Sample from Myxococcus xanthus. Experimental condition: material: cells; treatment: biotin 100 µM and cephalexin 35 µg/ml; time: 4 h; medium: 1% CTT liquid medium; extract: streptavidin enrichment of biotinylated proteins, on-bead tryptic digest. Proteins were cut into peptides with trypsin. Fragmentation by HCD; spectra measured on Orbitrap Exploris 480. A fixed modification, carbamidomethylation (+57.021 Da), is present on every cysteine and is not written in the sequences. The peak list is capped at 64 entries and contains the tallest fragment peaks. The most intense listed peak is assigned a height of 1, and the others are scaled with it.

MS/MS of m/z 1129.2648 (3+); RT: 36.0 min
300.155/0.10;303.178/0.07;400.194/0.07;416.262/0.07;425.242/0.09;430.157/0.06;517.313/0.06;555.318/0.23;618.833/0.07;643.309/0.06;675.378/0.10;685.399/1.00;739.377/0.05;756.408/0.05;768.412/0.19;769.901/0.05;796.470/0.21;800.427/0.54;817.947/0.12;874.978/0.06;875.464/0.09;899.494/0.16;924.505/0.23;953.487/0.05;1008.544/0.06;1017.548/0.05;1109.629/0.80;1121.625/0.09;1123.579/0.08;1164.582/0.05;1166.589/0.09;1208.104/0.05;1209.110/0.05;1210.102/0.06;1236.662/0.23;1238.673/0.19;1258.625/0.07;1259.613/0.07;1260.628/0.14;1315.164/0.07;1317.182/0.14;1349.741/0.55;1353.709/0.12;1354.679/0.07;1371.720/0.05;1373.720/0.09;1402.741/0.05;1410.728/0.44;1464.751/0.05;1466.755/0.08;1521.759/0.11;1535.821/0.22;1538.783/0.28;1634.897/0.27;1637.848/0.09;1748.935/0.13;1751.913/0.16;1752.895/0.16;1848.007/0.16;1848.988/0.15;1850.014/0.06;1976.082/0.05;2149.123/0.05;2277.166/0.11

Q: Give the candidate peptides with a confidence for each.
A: VAEVALGRPDIDIWVNVQGDEPLVDPATLQR (prob. 99%)

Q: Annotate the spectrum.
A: 300.155: b(3) | 303.178: y(2) | 416.262: y(3) | 425.242: PLVD internal | 430.157: QGDE internal | 517.313: y(4) | 555.318: y(10)²⁺ | 618.833: b(12)²⁺ | 675.378: b(13)²⁺ | 685.399: y(6) | 768.412: b(14)²⁺ | 769.901: y(14)²⁺ | 796.470: b(8) | 800.427: y(7) | 817.947: b(15)²⁺ | 874.978: b(16)²⁺ | 899.494: y(8) | 924.505: b(17)²⁺ | 1008.544: b(10) | 1109.629: y(10) | 1121.625: b(11) | 1123.579: precursor-NH3³⁺ | 1236.662: b(12) | 1238.673: y(11) | 1349.741: b(13) | 1353.709: y(12) | 1373.720: y(24)²⁺ | 1410.728: y(13) | 1521.759: y(14)-NH3 | 1535.821: b(14) | 1538.783: y(14) | 1634.897: b(15) | 1637.848: y(15) | 1748.935: b(16) | 1751.913: y(16) | 1848.007: b(17) | 1976.082: b(18) | 2277.166: b(21)

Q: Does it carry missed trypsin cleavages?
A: None present.

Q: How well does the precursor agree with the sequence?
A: The calculated m/z is 1129.2632, so the error is +1.4 ppm.

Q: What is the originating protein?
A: 3-deoxy-manno-octulosonate cytidylyltransferase (kdsB, Q1DDB3), residues 83 to 113.

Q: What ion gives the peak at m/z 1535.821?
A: That peak, m/z 1535.821, is b(14): the first 14 residues (VAEVALGRPDIDIW), charge 1+.